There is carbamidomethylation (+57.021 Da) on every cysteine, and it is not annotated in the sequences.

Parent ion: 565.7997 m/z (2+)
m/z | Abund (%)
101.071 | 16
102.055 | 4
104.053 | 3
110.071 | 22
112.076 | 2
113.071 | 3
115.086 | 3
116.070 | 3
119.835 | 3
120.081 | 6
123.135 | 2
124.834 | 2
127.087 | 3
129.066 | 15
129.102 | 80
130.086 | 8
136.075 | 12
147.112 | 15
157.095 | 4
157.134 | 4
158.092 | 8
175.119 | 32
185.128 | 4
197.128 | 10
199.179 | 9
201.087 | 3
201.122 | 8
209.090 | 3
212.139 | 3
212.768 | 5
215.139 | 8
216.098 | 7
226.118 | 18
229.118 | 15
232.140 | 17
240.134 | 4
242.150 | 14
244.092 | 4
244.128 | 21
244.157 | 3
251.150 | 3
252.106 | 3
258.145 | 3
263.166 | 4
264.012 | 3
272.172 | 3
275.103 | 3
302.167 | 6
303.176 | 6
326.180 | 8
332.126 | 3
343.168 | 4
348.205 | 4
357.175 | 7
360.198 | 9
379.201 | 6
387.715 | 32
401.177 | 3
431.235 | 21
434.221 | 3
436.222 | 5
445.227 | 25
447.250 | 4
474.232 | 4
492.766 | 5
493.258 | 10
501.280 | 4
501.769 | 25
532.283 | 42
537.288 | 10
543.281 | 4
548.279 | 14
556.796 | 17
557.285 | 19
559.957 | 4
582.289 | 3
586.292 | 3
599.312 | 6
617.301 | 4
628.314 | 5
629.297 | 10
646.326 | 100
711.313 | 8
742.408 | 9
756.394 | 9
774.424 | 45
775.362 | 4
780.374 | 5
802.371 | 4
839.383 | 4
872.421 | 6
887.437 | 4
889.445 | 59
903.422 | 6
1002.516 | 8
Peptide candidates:
* GALDKNTAQGR (near certain)
Chemical formula: C45H79N17O17
Calculated monoisotopic mass: 1129.5840 Da
From protein: Dehydrogenase/reductase SDR family member 7B (Dhrs7b, Q99J47)
Protein positions: 255-265
Taxon: Mus musculus
Cleavage: one end was not made by the enzyme
Annotated peaks: 175.119 [y1], 232.140 [y2], 360.198 [y3], 431.235 [y4], 532.283 [y5], 646.326 [y6], 774.424 [y7], 387.715 [y7^2+], 889.445 [y8], 445.227 [y8^2+], 501.769 [y9^2+], 537.288 [y10^2+], 129.066 [b2], 242.150 [b3], 357.175 [b4], 599.312 [b6], 158.092 [y1-NH3], 343.168 [y3-NH3], 628.314 [y6-H2O], 629.297 [y6-NH3], 379.201 [y7-NH3^2+], 872.421 [y8-NH3], 436.222 [y8-H2O^2+], 492.766 [y9-H2O^2+], 493.258 [y9-NH3^2+], 582.289 [b6-NH3], 101.071 [a2], 556.796 [precursor-H2O^2+], 557.285 [precursor-NH3^2+], 157.134 [int(AL-CO)], 185.128 [int(AL)], 201.122 [int(LD-CO)], 216.098 [int(NT)], 229.118 [int(LD)], 244.128 [int(DK)]

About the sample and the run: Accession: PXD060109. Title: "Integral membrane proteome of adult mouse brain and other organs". Biological source: Mus musculus. Protease: trypsin.